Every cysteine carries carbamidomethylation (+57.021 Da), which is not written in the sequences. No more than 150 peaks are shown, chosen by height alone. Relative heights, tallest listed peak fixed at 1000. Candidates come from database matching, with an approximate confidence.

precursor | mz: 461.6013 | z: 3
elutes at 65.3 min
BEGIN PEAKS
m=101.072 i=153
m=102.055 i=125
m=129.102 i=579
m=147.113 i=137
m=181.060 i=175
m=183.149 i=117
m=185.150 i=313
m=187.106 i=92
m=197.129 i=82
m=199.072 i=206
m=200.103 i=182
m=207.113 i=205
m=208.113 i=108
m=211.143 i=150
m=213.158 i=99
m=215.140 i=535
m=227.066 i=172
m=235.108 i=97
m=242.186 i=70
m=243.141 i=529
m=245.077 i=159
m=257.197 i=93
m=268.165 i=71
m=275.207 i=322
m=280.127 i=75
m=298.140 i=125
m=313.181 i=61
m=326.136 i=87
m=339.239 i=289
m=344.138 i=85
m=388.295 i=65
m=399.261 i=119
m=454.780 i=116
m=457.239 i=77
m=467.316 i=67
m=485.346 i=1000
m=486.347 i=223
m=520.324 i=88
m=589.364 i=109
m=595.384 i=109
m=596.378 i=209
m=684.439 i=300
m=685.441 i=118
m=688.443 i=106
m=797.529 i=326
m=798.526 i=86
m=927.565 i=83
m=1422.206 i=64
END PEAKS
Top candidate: EDVLELAQPLKK
Conf.: 0.99
Molecular formula: C62H107N15O20
Bonds covered: 8 of 11
Source protein: Glucose-1-phosphate thymidylyltransferase (cps2L, Q9ZIH6)
Protein positions: 264-275
Species: Streptococcus pneumoniae
Fragment matches: Q immonium = 101.072; a1 = 102.055; y1-H2O = 129.102; y1 = 147.113; b2-H2O = 227.066; b2 = 245.077; y2-H2O = 257.197; y2 = 275.207; b3-H2O = 326.136; int PLK = 339.239; b3 = 344.138; y3 = 388.295; y7++ = 399.261; y8-H2O++ = 454.780; y4 = 485.346; y4 isotope = 486.347; y9++ = 520.324; y5-NH3 = 596.378; y6 = 684.439; y6 isotope = 685.441; y7 = 797.529; y7 isotope = 798.526

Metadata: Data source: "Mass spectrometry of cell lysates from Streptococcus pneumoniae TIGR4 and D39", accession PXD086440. The study's record names Streptococcus pneumoniae TIGR4 and Streptococcus pneumoniae D39. Conditions of this sample: strain: D39; genotype: wild type; material: cell lysate; extract: size-exclusion fractions 4-5, >10 kDa, SDS-PAGE band. Protease for the digest: trypsin. Which instrument? Q Exactive HF.